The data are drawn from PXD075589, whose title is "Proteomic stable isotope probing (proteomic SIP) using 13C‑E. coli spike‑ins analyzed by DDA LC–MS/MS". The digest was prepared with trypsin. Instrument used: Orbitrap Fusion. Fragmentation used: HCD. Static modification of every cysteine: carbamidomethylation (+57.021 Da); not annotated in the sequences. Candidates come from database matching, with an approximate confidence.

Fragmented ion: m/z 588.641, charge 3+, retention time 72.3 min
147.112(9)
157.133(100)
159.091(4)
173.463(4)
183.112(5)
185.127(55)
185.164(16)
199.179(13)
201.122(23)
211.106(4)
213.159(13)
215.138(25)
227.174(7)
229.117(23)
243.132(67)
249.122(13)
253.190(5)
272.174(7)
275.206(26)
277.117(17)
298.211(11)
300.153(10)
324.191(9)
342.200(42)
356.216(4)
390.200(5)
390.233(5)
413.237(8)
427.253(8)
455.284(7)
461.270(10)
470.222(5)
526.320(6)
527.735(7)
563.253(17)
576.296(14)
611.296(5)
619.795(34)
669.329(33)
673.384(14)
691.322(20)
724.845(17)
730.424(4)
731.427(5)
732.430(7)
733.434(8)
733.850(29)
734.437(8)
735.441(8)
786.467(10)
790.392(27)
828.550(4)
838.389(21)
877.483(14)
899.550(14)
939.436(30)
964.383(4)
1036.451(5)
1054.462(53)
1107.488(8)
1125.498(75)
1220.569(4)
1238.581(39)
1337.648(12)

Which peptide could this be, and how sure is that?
{"ALIEVLADTFDDADKK": "almost certain"}

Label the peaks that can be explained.
a2: 157.13
y10: 1125.50
internal-IE: 243.13
b2: 185.13
y9: 1054.46
internal-IEV: 342.20
y11: 1238.58
y11 2+: 619.80
y12 2+: 669.33
y8: 939.44
y13 2+: 733.85
y14 2+: 790.39
y2: 275.21
internal-IE-CO: 215.14
internal-EV: 229.12
internal-EV-CO: 201.12
y7: 838.39
y6: 691.32
y13-H2O 2+: 724.85
y10 2+: 563.25
internal-VL-CO: 185.16
y5: 576.30
internal-LI-CO: 199.18
internal-VL: 213.16
internal-TF: 249.12
y12: 1337.65
b3: 298.21
internal-LAD: 300.15
y4: 461.27
internal-IEV-H2O: 324.19
y1: 147.11
internal-EVLA: 413.24
b4: 427.25
y10-H2O: 1107.49
y9 2+: 527.74
internal-LIEV: 455.28
internal-LI: 227.17
b5: 526.32
y3: 390.23
y9-H2O: 1036.45
y8 2+: 470.22
internal-EV-H2O: 211.11
y11-H2O: 1220.57
internal-LIE: 356.22

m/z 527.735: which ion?
You are looking at y9 2+ at m/z 527.735, which corresponds to the last 9 residues (DTFDDADKK), charge 2+.

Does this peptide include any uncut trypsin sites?
Missed cleavages: 1; C-terminal to K15.

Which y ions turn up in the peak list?
y1, y2, y3, y4, y5, y6, y7, y8, y9, y10, y11, y12, y13 and y14.

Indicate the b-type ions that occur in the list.
b2, b3, b4 and b5.